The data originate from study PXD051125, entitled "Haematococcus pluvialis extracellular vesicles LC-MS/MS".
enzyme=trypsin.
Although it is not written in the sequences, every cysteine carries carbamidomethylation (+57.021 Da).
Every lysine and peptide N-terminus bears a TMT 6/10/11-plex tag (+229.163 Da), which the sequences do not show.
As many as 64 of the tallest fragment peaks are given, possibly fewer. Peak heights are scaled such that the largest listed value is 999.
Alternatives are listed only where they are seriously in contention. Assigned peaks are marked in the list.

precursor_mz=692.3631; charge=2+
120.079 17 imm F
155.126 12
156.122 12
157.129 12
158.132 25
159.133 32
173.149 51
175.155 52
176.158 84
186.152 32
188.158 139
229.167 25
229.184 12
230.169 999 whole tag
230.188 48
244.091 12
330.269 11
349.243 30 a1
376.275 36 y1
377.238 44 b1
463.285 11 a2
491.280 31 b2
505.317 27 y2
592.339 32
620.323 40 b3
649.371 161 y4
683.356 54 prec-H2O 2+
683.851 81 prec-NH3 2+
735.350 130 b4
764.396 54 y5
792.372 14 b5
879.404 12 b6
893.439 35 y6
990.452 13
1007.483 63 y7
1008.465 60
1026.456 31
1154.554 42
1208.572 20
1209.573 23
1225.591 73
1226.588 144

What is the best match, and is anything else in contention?
FNEDGSEK [0.99]